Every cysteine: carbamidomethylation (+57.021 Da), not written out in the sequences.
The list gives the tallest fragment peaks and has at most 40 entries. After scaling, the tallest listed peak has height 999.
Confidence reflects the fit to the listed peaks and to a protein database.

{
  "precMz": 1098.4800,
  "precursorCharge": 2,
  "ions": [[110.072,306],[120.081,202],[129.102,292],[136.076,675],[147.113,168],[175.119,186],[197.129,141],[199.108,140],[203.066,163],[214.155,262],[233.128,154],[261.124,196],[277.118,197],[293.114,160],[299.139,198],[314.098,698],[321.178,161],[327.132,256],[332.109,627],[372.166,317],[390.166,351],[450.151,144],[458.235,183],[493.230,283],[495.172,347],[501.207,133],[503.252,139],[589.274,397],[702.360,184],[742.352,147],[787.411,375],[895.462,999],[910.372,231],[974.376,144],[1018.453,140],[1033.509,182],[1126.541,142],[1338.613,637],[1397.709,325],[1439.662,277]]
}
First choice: DSEYYVTPDNYFIMHSSK [confident, 99%]
Modified residues: none | Molecular formula: C99H138N22O33S | Monoisotopic mass: 2194.9517 Da | Share of listed intensity explained: 55% | Backbone bonds with an ion: 11 of 17 | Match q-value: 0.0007 | Observed mass: 2194.945 Da | Residues whose order the peaks leave open: D1-S2, Y5-V6, P8-D9, N10-F12
Ions assigned: immonium H at 110.072, immonium F at 120.081, y1-H2O at 129.102, immonium Y at 136.076, y1 at 147.113, internal TP at 199.108, b2 at 203.066, internal EY at 293.114, internal YY-CO at 299.139, b3-H2O at 314.098, y3 at 321.178, internal YY at 327.132, b3 at 332.109, y4 at 458.235, b4 at 495.172, y5 at 589.274, y6 at 702.360, y9 at 1126.541, y11 at 1338.613, y12 at 1439.662

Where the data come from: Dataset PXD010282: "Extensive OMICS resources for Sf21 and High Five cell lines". The study's record names Spodoptera frugiperda and Trichoplusia ni. Sample details: strain: Sf21; material: cells; extract: tryptic peptides, high pH reversed-phase prefractionated; method: MaxQuant Andromeda peak list, HCD FTMS. For digestion, trypsin was used. The peak lists were processed by MaxQuant, which moves fragments of known charge to their 1+ m/z.